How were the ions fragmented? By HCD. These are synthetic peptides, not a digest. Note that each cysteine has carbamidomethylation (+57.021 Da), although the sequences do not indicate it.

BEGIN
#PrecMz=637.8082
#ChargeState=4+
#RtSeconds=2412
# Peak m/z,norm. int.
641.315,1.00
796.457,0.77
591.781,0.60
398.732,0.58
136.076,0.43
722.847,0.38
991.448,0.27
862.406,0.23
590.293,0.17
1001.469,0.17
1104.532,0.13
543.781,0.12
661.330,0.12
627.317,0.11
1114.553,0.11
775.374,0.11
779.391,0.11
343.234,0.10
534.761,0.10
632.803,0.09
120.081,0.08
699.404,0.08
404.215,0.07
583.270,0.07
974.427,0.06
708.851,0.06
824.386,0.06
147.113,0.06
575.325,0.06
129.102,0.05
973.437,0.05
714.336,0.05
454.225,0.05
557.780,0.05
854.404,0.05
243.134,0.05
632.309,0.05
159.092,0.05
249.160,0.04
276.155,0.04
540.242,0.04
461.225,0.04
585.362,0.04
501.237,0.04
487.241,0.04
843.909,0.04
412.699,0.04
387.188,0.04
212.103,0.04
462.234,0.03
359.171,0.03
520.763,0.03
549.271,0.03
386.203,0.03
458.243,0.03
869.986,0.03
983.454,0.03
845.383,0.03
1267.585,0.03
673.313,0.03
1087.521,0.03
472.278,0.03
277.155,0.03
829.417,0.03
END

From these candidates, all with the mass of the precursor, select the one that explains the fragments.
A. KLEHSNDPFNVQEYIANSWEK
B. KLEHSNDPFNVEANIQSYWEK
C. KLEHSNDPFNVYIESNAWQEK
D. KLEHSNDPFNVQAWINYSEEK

C fits best.

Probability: 0.99
Peak annotations: 641.315 -> b11++, 591.781 -> b10++, 136.076 -> Imm-Y, 722.847 -> b12++, 991.448 -> y8, 862.406 -> y7, 590.293 -> y4, 1104.532 -> y9, 661.330 -> y5, 775.374 -> y6, 779.391 -> b13++, 343.234 -> a3, 534.761 -> b9++, 632.803 -> b11-NH3++, 120.081 -> Imm-F, 404.215 -> y3, 583.270 -> b10-NH3++, 974.427 -> y8-NH3, 824.386 -> b7, 147.113 -> y1, 129.102 -> y1-H2O, 973.437 -> y8-H2O, 714.336 -> b12-NH3++, 854.404 -> y14-NH3++, 243.134 -> internal-LE, 632.309 -> b11-H2O++, 159.092 -> Imm-W, 249.160 -> internal-YI-CO, 276.155 -> y2, 461.225 -> b8++, 843.909 -> b14++, 412.699 -> b7++, 387.188 -> y3-NH3, 359.171 -> internal-PFN, 386.203 -> y3-H2O, 458.243 -> internal-PFNV, 845.383 -> y7-NH3, 1267.585 -> y10, 277.155 -> internal-YI
Probably mixed in: GDGPNVKGEFLPNLEPVK, 3+, precursor 637.34. Ions: 472.278 -> y4, 540.242 -> b6, 585.362 -> y5, 699.404 -> y6, 796.457 -> y7, 1001.469 -> b10, 1114.553 -> b11